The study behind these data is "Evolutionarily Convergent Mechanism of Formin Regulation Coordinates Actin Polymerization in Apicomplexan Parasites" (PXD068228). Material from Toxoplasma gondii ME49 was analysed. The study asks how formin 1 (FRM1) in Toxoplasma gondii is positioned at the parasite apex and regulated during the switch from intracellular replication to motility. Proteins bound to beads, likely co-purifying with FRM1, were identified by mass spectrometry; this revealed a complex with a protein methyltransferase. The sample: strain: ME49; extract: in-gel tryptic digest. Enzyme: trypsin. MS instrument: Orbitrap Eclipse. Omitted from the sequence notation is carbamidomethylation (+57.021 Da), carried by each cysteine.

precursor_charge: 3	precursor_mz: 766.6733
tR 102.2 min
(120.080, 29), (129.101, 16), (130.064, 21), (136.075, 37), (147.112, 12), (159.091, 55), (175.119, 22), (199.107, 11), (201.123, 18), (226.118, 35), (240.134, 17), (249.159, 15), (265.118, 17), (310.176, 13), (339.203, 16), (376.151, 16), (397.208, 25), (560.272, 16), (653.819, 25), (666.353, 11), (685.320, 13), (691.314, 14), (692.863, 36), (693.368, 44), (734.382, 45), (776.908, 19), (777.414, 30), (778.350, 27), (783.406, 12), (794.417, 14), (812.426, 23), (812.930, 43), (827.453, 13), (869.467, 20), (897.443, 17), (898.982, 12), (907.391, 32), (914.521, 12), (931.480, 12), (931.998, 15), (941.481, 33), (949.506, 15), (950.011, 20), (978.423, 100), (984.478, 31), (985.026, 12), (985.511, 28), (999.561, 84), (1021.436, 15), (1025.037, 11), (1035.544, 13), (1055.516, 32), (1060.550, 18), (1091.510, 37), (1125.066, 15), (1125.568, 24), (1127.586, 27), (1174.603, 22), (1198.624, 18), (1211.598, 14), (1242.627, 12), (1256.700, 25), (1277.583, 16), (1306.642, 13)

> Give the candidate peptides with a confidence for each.
1. EYTEPQLCWIAESMYSYK (0.99)

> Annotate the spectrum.
147.11 -> y1 | 310.18 -> y2 | 397.21 -> y3 | 199.11 -> y3(2+) | 560.27 -> y4 | 691.31 -> y5 | 778.35 -> y6 | 907.39 -> y7 | 978.42 -> y8 | 1091.51 -> y9 | 1277.58 -> y10 | 1021.44 -> b8 | 129.10 -> y1-H2O | 376.15 -> b3-H2O | 265.12 -> a2 | 339.20 -> internal PQL | 136.08 -> Y immonium | 159.09 -> W immonium

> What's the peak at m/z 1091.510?
Ion: y9. m/z: 1091.510. Corresponds to the last 9 residues (IAESMYSYK), charge 1+.

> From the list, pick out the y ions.
y1, y2, y3, y4, y5, y6, y7, y8, y9 and y10.

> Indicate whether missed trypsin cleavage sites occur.
It has none.

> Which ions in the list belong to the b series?
b8.